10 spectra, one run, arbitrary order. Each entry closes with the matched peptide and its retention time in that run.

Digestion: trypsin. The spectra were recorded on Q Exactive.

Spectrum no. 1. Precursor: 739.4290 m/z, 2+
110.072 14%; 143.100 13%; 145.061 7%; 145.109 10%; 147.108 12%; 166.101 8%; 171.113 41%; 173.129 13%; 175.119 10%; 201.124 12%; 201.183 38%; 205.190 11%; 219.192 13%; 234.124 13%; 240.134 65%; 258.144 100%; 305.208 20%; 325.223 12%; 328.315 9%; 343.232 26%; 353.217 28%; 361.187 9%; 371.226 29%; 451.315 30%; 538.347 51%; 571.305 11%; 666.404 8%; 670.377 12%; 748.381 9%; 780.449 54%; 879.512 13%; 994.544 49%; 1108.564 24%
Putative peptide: IGSLIDVNQSK[+304.2054]
Estimated confidence: near certain, 99%
Assignments:
451.315	y1
538.347	y2
666.404	y3
780.449	y4
879.512	y5
994.544	y6
171.113	b2
258.144	b3
371.226	b4
240.134	b3-H2O
353.217	b4-H2O
343.232	a4
145.061	GS internal
173.129	SL-CO internal
201.124	SL internal
305.208	tag ion
Recorded at 22.4 min

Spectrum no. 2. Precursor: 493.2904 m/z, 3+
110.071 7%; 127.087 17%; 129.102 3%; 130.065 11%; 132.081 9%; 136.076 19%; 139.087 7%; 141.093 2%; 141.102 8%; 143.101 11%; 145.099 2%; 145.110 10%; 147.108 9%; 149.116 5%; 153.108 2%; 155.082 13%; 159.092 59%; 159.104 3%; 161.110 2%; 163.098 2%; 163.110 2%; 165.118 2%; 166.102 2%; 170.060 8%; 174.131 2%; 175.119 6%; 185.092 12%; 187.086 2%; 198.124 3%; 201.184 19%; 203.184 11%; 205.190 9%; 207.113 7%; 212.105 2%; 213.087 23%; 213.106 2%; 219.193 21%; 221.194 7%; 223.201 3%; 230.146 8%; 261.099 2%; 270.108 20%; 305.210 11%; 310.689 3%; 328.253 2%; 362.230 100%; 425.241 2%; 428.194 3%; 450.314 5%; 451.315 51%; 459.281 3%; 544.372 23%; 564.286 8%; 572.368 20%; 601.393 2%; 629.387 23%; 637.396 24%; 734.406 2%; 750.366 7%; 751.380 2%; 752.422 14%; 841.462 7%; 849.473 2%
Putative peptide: [+304.2054]-GPLGPN[+0.9840]WK[+304.2054]
Estimated confidence: near certain, 99%
Assignments:
451.315	y1
637.396	y2
752.422	y3
849.473	y4
425.241	y4++
362.230	b1
459.281	b2
572.368	b3
629.387	b4
841.462	b6
310.689	y2-NH3++
734.406	y3-H2O
544.372	a3
601.393	a4
127.087	GP-CO internal
155.082	GP internal
185.092	PN[+0.9840]-CO internal
213.087	PN[+0.9840] internal
270.108	GPN[+0.9840] internal
159.092	imm(W)
305.210	tag ion
Recorded at 28.0 min

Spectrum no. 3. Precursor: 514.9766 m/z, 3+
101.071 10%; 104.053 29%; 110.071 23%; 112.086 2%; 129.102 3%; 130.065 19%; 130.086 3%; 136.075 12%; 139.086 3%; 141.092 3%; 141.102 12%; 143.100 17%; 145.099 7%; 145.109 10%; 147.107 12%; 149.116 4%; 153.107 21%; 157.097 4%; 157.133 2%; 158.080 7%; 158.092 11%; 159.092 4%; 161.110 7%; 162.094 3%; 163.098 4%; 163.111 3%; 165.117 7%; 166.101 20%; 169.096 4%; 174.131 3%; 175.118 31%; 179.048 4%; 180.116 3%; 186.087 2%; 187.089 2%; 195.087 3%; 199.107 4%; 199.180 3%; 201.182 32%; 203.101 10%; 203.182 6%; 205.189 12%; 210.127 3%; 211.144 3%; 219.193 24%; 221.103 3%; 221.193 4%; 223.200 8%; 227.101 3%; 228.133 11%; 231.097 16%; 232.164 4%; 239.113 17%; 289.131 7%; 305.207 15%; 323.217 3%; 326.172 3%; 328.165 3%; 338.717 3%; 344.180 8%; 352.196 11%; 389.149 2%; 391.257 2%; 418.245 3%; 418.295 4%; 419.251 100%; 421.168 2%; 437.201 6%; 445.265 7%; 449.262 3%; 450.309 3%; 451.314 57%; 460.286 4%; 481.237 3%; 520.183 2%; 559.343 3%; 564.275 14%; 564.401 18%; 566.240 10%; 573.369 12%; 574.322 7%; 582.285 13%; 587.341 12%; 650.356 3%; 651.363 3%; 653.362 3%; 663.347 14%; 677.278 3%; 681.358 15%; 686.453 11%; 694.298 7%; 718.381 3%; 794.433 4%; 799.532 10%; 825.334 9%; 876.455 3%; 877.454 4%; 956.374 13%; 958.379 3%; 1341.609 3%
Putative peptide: THIETVINALK[+304.2054]
Estimated confidence: near certain, 99%
Assignments:
451.314	y1
564.401	y2
239.113	b2
352.196	b3
481.237	b4
582.285	b5
681.358	b6
794.433	b7
221.103	b2-H2O
564.275	b5-H2O
663.347	b6-H2O
653.362	a6
344.180	IET internal
110.071	imm(H)
Recorded at 33.0 min

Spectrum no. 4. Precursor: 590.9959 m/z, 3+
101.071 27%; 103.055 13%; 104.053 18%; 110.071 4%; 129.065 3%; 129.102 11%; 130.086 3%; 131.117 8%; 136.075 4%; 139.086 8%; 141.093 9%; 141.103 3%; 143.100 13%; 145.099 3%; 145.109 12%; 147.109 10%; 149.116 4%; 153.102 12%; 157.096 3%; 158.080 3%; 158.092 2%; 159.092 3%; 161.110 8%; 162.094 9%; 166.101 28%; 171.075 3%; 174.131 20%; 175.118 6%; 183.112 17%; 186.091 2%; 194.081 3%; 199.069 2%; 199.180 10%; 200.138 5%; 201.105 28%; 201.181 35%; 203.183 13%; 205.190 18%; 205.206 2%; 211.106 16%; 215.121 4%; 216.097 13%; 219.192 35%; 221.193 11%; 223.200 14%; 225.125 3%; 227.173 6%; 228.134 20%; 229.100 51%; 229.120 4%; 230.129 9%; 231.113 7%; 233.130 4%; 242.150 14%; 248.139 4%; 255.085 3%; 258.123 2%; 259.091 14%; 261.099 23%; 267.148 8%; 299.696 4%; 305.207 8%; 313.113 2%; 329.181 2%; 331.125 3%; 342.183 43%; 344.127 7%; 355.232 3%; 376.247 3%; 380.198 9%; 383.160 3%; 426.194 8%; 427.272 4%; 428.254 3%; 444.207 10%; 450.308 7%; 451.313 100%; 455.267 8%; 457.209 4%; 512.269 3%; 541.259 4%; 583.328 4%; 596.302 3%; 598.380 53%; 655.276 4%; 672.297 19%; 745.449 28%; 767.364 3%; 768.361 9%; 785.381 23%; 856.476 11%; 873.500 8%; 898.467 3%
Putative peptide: LNTDPMLLQFFK[+304.2054]
Estimated confidence: near certain, 99%
Assignments:
451.313	y1
598.380	y2
299.696	y2++
745.449	y3
873.500	y4
228.134	b2
329.181	b3
444.207	b4
541.259	b5
672.297	b6
785.381	b7
898.467	b8
856.476	y4-NH3
211.106	b2-NH3
426.194	b4-H2O
655.276	b6-NH3
767.364	b7-H2O
768.361	b7-NH3
200.138	a2
313.113	NTD-H2O internal
331.125	NTD internal
342.183	PML internal
344.127	DPM internal
355.232	LLQ internal
455.267	PMLL internal
457.209	DPML internal
583.328	PMLLQ internal
101.071	imm(Q)
104.053	imm(M)
Recorded at 56.9 min

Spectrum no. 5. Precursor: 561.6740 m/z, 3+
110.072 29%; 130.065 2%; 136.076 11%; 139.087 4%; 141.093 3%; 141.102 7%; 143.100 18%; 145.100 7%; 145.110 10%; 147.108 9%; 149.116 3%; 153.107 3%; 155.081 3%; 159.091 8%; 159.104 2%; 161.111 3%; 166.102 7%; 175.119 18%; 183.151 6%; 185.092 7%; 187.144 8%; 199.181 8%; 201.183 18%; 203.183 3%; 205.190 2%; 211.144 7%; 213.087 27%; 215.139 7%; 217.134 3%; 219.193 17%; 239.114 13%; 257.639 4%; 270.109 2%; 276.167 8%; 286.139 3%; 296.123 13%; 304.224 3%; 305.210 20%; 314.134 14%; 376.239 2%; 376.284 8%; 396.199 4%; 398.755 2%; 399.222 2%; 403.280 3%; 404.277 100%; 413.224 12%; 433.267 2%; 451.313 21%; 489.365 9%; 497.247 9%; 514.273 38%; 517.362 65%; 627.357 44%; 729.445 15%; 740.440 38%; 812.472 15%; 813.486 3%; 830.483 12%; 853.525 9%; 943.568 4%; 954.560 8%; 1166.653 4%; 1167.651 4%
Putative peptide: [+304.2054]-VLPDTLGALPNLR
Estimated confidence: near certain, 99%
Assignments:
175.119	y1
740.440	y7
853.525	y8
954.560	y9
1166.653	y11
404.277	b1
517.362	b2
729.445	b4
830.483	b5
943.568	b6
812.472	b5-H2O
376.284	a1
489.365	a2
296.123	PDT-H2O internal
314.134	PDT internal
305.210	tag ion
1167.651	y11 M+1
Recorded at 43.6 min

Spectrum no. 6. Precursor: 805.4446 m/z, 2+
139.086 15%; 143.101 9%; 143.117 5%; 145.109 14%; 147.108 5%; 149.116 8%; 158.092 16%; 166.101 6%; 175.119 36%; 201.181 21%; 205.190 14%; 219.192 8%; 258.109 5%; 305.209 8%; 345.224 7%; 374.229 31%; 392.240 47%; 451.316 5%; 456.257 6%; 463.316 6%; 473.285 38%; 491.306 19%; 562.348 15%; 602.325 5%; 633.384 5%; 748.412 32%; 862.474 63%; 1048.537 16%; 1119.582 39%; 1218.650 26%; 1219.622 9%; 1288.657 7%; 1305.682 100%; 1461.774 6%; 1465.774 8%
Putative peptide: [+304.2054]-SVAADFIQ[+0.9840]QGIR
Estimated confidence: very likely, 95%
Assignments:
175.119	y1
345.224	y3
473.285	y4
602.325	y5
862.474	y7
1048.537	y9
1119.582	y10
1218.650	y11
392.240	b1
491.306	b2
562.348	b3
633.384	b4
748.412	b5
158.092	y1-NH3
456.257	y4-NH3
463.316	a2
258.109	Q[+0.9840]Q internal
305.209	tag ion
Recorded at 50.4 min

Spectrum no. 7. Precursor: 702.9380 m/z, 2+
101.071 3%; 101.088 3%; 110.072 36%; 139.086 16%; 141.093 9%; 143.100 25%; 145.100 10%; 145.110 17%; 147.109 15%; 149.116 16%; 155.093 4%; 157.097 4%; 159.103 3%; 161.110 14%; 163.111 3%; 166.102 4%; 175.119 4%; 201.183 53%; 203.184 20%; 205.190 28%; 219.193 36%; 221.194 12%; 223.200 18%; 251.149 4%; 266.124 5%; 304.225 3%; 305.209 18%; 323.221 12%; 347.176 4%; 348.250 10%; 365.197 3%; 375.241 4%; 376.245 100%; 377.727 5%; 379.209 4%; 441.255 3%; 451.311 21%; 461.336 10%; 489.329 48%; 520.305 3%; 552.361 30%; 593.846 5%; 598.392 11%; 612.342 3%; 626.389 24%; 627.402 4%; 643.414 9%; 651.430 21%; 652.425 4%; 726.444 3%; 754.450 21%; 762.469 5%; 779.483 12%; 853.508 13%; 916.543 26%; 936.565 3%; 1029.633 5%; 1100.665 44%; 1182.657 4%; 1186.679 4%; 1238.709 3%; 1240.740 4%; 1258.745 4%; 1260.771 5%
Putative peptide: [+304.2054]-AIHQVTK[+304.2054]
Estimated confidence: very likely, 90%
Assignments:
451.311	y1
552.361	y2
651.430	y3
779.483	y4
916.543	y5
1029.633	y6
376.245	b1
489.329	b2
626.389	b3
754.450	b4
377.727	b4++
853.508	b5
762.469	y4-NH3
936.565	b6-H2O
348.250	a1
461.336	a2
598.392	a3
251.149	IH internal
266.124	HQ internal
101.071	imm(Q)
110.072	imm(H)
305.209	tag ion
Recorded at 11.0 min

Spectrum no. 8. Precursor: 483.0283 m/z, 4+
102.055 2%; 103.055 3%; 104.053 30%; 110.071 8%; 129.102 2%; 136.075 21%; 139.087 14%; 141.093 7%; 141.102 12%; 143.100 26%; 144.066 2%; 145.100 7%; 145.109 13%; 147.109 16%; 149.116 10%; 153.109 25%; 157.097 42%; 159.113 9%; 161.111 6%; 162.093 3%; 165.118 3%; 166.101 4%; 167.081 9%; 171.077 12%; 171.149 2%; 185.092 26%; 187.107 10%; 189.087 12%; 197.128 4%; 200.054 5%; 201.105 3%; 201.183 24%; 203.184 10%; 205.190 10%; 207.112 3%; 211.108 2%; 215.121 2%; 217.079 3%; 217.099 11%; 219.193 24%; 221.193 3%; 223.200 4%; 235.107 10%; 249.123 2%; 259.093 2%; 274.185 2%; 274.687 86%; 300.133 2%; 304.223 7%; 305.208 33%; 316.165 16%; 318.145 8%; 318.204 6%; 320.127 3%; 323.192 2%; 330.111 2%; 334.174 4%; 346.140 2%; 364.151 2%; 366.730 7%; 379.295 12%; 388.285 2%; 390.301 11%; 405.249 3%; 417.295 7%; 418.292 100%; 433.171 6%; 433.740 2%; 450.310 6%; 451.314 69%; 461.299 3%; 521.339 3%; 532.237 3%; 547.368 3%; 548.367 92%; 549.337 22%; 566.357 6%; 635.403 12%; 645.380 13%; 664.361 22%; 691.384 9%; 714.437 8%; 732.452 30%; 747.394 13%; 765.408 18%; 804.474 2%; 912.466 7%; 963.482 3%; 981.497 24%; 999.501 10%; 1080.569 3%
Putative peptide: [+304.2054]-IMN[+0.9840]TFSVVPSPK[+304.2054]
Estimated confidence: near certain, 99%
Assignments:
451.314	y1
548.367	y2
274.687	y2++
635.403	y3
318.204	y3++
732.452	y4
366.730	y4++
418.292	b1
549.337	b2
664.361	b3
765.408	b4
912.466	b5
999.501	b6
714.437	y4-H2O
747.394	b4-H2O
981.497	b6-H2O
1080.569	b7-H2O
390.301	a1
521.339	a2
157.097	PS-CO internal
159.113	SV-CO internal
167.081	PS-H2O internal
185.092	PS internal
187.107	SV internal
189.087	N[+0.9840]T-CO internal
197.128	VP internal
207.112	FS-CO internal
217.079	N[+0.9840]T internal
235.107	FS internal
249.123	TF internal
316.165	FSV-H2O internal
334.174	FSV internal
346.140	N[+0.9840]TF-H2O internal
364.151	N[+0.9840]TF internal
104.053	imm(M)
Recorded at 47.0 min

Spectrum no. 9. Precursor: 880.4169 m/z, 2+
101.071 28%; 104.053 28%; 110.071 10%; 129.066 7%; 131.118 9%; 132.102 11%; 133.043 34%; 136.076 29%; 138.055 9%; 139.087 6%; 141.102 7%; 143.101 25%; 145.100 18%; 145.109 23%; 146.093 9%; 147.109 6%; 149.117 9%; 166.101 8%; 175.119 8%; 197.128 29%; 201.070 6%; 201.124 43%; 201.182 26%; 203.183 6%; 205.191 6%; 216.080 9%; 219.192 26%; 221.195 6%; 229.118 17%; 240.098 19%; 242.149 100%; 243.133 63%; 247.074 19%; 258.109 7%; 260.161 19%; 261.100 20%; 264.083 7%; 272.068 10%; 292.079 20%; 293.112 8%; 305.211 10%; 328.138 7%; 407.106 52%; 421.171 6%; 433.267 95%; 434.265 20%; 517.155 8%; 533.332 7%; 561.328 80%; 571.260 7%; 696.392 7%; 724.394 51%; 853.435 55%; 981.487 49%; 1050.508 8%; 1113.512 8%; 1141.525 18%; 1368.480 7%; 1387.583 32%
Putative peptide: [+304.2054]-QQYEQC[+57.0215]MDLQL
Estimated confidence: near certain, 99%
Assignments:
132.102	y1
260.161	y2
433.267	b1
561.328	b2
724.394	b3
853.435	b4
981.487	b5
1141.525	b6
1387.583	b8
242.149	y2-H2O
243.133	y2-NH3
533.332	a2
696.392	a3
201.124	DL-CO internal
229.118	DL internal
240.098	EQ-H2O internal
247.074	MD internal
258.109	EQ internal
264.083	C[+57.0215]M-CO internal
292.079	C[+57.0215]M internal
293.112	YE internal
407.106	C[+57.0215]MD internal
421.171	QYE internal
101.071	imm(Q)
104.053	imm(M)
133.043	imm(C(cam))
136.076	imm(Y)
305.211	tag ion
Recorded at 44.0 min

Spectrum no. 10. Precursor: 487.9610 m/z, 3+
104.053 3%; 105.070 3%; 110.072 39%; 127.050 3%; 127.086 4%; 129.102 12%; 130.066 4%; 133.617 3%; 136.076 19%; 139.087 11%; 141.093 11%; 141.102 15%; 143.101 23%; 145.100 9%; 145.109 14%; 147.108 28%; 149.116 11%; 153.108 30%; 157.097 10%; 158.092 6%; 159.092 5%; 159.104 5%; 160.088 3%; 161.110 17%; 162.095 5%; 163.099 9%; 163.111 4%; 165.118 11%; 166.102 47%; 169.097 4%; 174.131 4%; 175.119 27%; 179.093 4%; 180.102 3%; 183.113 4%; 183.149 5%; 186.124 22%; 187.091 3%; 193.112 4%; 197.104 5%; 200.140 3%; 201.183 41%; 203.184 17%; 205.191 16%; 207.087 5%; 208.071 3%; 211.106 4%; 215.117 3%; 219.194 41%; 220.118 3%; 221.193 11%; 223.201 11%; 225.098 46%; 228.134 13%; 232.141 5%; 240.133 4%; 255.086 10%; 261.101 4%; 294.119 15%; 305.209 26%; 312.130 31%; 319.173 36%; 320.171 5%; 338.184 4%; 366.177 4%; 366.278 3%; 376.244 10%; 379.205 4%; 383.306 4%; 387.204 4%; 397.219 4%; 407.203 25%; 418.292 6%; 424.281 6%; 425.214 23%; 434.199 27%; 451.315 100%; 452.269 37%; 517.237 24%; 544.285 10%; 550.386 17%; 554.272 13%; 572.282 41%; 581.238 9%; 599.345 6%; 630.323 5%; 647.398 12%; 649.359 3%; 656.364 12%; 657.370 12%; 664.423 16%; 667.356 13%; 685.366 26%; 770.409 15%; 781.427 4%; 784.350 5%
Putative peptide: SHSIFLINVK[+304.2054]
Estimated confidence: near certain, 99%
Assignments:
451.315	y1
550.386	y2
664.423	y3
225.098	b2
312.130	b3
425.214	b4
572.282	b5
685.366	b6
647.398	y3-NH3
207.087	b2-H2O
294.119	b3-H2O
407.203	b4-H2O
554.272	b5-H2O
667.356	b6-H2O
197.104	a2
397.219	a4
544.285	a5
657.370	a6
320.171	HSI-H2O internal
338.184	HSI internal
110.072	imm(H)
Recorded at 38.8 min